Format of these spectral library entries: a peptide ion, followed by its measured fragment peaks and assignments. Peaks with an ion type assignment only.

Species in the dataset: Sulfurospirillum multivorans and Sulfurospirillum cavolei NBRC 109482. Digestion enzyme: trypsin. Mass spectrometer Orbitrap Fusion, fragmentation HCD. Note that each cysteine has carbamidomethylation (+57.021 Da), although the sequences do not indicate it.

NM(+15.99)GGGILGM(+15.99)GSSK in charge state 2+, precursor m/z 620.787
129.102 24 y1-H2O
147.113 21 y1
198.087 23 b2-CH4SO
234.145 13 y2
245.059 20 b2-NH3
255.109 11 b3-CH4SO
262.085 77 b2
319.107 12 b3
378.198 21 y4
518.257 28 y6-CH4SO
582.256 88 y6
631.342 37 y7-CH4SO
695.340 88 y7
801.448 11 y9-CH4SO
858.469 16 y10-CH4SO
865.446 20 y9
915.490 65 y11-CH4SO
922.467 29 y10
979.490 100 y11
Confidence in the match: 0.99

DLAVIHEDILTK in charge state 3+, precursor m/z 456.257
129.102 27 y1-H2O
130.086 7 y1-NH3
143.118 11 int(AV-CO)
147.113 12 y1
171.113 8 int(AV)
201.124 100 a2
229.118 14 b2
230.150 4 y2-H2O
248.161 13 y2
251.150 5 int(IH)
361.245 4 y3
382.136 5 int(HED)
428.233 31 y7²⁺
474.329 5 y4
484.775 14 y8²⁺
495.221 9 int(IHED)
534.309 4 y9²⁺
569.828 12 y10²⁺
589.357 4 y5
718.400 14 y6
778.411 9 b7
855.459 18 y7
968.543 7 y8
Confidence in the match: 0.99

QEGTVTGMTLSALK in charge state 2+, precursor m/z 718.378
129.102 20 y1-H2O
130.086 12 y1-NH3
131.082 13 int(GT-CO)
141.066 8 int(GT-H2O)
147.113 26 y1
159.076 13 int(GT)
173.128 10 int(TV-CO)
187.071 12 int(EG)
201.123 9 int(TV)
230.114 21 a2
240.098 14 b2-H2O
241.082 15 b2-NH3
258.108 21 b2
260.197 16 y2
315.130 19 b3
331.234 10 y3
398.167 11 b4-H2O
399.151 32 b4-NH3
418.266 20 y4
497.236 8 b5-H2O
531.351 8 y5
599.268 8 b6-NH3
632.399 17 y6
709.372 76 precursor-H2O²⁺
763.440 9 y7
820.461 55 y8
921.509 100 y9
1020.577 30 y10
1158.548 8 b12-H2O
1178.646 35 y12
Confidence in the match: 0.99

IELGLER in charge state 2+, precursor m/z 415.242
143.118 2 int(LG-CO)
158.092 2 y1-NH3
171.113 3 int(LG)
175.119 20 y1
215.139 54 a2
225.123 2 b2-H2O
243.134 33 b2
284.197 2 int(LGL)
287.135 6 y2-NH3
300.155 3 int(ELG)
304.161 4 y2
385.245 1 a4
400.219 2 y3-NH3
413.240 2 b4
417.246 4 y3
457.241 4 y4-NH3
474.267 39 y4
569.341 1 y5-H2O
570.325 5 y5-NH3
587.352 100 y5
698.384 9 y6-H2O
716.395 50 y6
Confidence in the match: 0.99

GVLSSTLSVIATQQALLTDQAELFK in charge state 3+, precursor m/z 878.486
120.081 16 immonium F
129.102 30 a2
130.086 10 y1-NH3
147.113 20 y1
157.097 15 b2
185.129 14 int(IA)
199.181 8 int(LL-CO)
201.123 10 int(LS)
227.175 8 int(LL)
230.113 11 int(TQ)
270.181 18 b3
294.181 22 y2
314.171 17 int(AEL)
357.213 9 b4
358.172 8 int(TQQ)
407.265 18 y3
429.210 9 int(ATQQ)
536.308 9 y4
545.294 8 b6
607.346 10 y5
640.368 8 b7-H2O
658.378 10 b7
735.408 13 y6
826.469 9 b9-H2O
850.431 33 y7
951.479 100 y8
1064.563 70 y9
1177.647 43 y10
1248.685 28 y11
1376.743 13 y12
Confidence in the match: 0.99